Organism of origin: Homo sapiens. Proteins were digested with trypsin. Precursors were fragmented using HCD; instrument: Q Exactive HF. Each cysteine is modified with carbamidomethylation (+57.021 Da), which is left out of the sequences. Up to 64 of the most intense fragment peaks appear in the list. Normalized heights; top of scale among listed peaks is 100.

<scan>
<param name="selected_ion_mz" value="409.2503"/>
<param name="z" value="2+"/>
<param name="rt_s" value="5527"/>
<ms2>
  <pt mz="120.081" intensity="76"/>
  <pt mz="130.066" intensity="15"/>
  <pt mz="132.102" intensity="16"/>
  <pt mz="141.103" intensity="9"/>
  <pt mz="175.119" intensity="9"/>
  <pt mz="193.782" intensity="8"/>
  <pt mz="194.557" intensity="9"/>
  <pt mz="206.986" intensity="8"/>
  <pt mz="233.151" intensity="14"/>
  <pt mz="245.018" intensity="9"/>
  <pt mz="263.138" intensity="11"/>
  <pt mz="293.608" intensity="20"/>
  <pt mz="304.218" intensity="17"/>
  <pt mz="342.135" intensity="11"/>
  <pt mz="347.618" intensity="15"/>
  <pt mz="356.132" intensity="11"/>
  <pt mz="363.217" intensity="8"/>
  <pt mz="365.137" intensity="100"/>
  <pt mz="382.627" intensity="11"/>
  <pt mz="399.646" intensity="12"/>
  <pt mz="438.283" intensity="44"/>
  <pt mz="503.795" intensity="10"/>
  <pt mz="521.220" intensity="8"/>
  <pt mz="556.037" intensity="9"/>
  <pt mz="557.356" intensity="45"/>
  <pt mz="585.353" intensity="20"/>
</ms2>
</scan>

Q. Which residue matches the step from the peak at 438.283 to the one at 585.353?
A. Gap of 147.070 observed, consistent with residue mass 147.068 for phenylalanine (F).

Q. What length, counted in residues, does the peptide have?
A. 7 amino acid residues.

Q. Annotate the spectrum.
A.
y1	132.10
y2	233.15
b4	438.28
b5	585.35
a5	557.36
imm. F	120.08

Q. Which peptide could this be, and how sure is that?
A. RLPAFTL (confidence 85%)

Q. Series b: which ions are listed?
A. b4 and b5.

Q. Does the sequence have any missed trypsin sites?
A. Cleavage did not occur after R1; the total is 1.

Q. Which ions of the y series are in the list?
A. y1 and y2.